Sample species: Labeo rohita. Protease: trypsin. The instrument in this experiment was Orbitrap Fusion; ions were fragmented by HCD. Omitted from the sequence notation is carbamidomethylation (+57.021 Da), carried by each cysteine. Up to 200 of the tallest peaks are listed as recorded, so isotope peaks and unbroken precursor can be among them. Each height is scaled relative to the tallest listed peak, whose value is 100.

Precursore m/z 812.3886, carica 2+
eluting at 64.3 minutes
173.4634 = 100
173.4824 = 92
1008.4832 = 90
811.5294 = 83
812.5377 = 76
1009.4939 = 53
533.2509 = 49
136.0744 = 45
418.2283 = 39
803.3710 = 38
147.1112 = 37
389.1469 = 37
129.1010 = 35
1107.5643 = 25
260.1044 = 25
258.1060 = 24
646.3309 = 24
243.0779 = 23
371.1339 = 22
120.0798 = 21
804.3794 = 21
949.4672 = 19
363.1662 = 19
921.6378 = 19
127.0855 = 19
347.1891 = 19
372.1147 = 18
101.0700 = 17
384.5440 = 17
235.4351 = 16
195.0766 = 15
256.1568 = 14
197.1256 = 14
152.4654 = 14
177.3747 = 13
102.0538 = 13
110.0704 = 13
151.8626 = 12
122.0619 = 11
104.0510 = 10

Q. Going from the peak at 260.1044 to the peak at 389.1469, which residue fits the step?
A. The spacing of 129.0425 matches glutamate (E), whose residue mass is 129.0426.

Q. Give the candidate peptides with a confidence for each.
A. QMEQVSQFLN[Deamidated]AAEK (confidence 99%)

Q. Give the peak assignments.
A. 1008.4832 [y9] | 1009.4939 [y9 13C] | 533.2509 [y5] | 418.2283 [y4] | 803.3710 [p-H2O 2+] | 147.1112 [y1] | 389.1469 [b3] | 129.1010 [y1-H2O] | 1107.5643 [y10] | 260.1044 [b2] | 258.1060 [internal-EQ] | 646.3309 [y6] | 243.0779 [b2-NH3] | 371.1339 [b3-H2O] | 120.0798 [imm F] | 347.1891 [y3] | 372.1147 [b3-NH3] | 101.0700 [a1] | 102.0538 [imm E] | 104.0510 [imm M]

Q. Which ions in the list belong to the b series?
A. b2 and b3.

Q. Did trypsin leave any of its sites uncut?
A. None present.